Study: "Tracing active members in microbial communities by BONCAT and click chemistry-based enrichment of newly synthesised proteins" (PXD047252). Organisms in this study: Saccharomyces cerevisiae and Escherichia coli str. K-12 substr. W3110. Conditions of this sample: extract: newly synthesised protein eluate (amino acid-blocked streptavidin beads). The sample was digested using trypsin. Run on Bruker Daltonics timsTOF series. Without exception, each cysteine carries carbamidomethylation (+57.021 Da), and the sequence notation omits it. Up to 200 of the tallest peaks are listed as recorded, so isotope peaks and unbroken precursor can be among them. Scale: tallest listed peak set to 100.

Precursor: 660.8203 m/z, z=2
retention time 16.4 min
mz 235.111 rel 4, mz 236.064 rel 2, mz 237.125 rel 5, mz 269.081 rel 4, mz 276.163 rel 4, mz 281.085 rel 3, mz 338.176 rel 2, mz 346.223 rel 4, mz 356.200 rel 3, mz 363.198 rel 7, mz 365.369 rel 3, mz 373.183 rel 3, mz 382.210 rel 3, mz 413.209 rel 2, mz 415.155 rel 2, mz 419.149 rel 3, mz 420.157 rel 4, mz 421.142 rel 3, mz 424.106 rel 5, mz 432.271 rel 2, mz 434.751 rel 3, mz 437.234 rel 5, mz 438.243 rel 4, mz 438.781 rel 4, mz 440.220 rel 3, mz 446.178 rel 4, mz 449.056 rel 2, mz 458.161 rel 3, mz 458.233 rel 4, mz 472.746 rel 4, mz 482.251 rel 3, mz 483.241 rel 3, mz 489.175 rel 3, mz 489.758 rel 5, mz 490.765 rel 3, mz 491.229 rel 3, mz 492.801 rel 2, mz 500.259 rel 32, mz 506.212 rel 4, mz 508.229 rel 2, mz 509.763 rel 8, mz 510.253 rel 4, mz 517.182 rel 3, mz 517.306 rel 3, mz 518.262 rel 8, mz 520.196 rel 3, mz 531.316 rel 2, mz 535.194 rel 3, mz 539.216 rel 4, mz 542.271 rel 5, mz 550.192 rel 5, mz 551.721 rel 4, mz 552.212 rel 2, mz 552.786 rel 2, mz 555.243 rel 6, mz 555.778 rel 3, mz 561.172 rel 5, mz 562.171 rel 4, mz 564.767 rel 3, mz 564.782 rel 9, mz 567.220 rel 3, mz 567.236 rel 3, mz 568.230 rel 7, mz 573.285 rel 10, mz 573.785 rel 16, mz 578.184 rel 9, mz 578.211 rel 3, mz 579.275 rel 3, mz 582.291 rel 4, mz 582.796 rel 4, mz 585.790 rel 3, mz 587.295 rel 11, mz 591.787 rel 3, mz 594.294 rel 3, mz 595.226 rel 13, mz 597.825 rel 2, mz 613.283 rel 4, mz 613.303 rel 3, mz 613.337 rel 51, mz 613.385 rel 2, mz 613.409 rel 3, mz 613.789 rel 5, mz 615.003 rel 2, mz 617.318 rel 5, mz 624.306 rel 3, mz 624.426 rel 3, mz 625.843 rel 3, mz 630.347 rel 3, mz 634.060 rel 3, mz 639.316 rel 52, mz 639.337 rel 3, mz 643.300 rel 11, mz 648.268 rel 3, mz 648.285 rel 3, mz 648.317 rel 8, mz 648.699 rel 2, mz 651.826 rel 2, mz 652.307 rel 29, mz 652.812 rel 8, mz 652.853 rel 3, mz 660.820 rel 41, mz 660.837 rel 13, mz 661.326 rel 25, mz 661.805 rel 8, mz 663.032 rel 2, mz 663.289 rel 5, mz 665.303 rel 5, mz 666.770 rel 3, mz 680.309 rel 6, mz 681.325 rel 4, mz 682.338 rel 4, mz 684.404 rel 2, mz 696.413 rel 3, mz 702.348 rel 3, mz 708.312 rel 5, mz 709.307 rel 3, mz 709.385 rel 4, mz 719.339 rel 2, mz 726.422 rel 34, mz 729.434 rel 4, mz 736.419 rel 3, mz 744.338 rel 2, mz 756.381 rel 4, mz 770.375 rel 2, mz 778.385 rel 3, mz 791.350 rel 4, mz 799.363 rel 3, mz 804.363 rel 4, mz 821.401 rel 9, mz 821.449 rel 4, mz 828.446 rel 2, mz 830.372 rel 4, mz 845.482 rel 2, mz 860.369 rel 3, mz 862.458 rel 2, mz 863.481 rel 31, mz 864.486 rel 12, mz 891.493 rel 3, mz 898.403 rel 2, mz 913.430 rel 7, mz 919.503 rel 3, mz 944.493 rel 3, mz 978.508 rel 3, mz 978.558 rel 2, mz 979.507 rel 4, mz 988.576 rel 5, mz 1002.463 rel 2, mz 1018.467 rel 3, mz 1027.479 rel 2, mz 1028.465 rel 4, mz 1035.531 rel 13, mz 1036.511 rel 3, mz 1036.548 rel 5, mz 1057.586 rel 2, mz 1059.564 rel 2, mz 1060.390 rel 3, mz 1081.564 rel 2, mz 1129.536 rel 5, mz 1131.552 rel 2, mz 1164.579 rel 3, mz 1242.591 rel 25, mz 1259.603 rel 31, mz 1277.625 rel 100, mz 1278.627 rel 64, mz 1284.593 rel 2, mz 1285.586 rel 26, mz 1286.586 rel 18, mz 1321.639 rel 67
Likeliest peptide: (carb)-NQGDHLLHSTR - probable
Chemical formula: C53H85N21O19
Monoisotopic mass: 1319.6331 Da
Mass error: -5.3 ppm
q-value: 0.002
Protein match: Chaperone protein DnaK (dnaK, P0A6Z0)
Order taken from the database: T10-R11
Peak assignments: 276.163 [y(2)], 363.198 [y(3)], 458.161 [b(4)], 482.251 [y(4)-H2O], 489.758 [y(8)^2+], 500.259 [y(4)], 509.763 [y(9)-NH3^2+], 518.262 [y(9)^2+], 564.767 [b(10)-H2O^2+], 573.285 [y(10)-H2O^2+], 573.785 [y(10)-NH3^2+], 578.184 [b(5)-NH3], 582.291 [y(10)^2+], 582.796 [y(10)^2+ M+1], 595.226 [b(5)], 613.337 [y(5)], 651.826 [precursor-H2O^2+], 652.307 [precursor-NH3^2+], 652.812 [precursor-NH3^2+ M+1], 660.820 [precursor^2+], 661.326 [precursor^2+ M+1], 680.309 [a(6)], 708.312 [b(6)], 709.385 [y(6)-NH3], 726.422 [y(6)], 804.363 [b(7)-NH3], 821.401 [b(7)], 845.482 [y(7)-H2O], 863.481 [y(7)], 864.486 [y(7) M+1], 978.508 [y(8)], 979.507 [y(8) M+1], 1027.479 [b(9)-H2O], 1028.465 [b(9)-NH3], 1035.531 [y(9)]